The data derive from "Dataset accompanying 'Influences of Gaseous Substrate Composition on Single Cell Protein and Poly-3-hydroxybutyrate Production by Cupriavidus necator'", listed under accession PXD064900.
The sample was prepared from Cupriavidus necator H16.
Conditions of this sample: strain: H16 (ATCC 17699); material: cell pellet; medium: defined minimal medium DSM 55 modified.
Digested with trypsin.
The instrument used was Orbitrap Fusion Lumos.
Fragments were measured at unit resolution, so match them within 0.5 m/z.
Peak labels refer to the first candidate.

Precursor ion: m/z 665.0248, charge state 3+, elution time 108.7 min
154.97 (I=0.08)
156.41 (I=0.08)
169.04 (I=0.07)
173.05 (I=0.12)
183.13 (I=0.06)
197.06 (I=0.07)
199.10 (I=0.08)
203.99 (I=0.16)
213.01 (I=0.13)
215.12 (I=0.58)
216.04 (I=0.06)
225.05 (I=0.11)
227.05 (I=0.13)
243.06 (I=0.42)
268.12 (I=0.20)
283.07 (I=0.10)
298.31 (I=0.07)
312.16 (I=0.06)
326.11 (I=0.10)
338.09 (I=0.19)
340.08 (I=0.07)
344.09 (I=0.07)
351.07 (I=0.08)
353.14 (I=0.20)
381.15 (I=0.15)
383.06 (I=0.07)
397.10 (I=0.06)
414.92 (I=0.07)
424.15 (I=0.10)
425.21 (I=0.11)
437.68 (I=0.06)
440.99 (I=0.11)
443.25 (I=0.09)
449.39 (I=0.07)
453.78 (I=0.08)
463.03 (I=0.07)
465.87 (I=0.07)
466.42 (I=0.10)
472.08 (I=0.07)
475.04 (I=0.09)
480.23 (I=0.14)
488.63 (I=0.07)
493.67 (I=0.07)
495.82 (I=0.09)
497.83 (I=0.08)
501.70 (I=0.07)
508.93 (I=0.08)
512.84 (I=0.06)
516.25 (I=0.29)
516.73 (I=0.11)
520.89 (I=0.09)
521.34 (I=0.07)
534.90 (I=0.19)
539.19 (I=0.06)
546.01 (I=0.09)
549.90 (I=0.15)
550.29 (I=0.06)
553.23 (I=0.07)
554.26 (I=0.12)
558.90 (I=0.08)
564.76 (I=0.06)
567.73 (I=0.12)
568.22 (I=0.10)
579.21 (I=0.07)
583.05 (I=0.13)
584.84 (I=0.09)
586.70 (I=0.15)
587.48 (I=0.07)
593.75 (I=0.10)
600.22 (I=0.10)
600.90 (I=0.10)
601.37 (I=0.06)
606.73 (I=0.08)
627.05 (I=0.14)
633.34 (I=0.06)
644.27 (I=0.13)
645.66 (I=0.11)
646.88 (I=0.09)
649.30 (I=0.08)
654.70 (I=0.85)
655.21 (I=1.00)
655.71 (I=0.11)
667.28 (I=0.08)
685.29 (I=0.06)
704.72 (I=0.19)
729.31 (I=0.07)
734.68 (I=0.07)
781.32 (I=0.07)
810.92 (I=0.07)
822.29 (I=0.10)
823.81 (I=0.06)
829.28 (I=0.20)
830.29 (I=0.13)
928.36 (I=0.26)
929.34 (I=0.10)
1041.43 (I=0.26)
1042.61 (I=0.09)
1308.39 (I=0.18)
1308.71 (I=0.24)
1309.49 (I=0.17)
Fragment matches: {"203.99": "y2", "463.03": "y5", "600.22": "y6", "829.28": "y8", "928.36": "y9", "1041.43": "y10", "521.34": "y10++", "1308.71": "y13", "655.21": "y13++", "243.06": "b2", "685.29": "b6", "583.05": "b11++", "633.34": "b12++", "225.05": "b2-H2O", "338.09": "b3-H2O", "568.22": "b5-H2O", "667.28": "b6-H2O", "215.12": "a2", "830.29": "y8 isotope", "929.34": "y9 isotope", "1042.61": "y10 isotope"}
Proposed peptides: {"ELLETVPGLIVTQHSGDGK": "firm"}
Modifications: none
Monoisotopic mass: 1992.0528 Da
Error: -0.1 ppm
Intensity explained: 34%
Bonds covered: 9 of 18
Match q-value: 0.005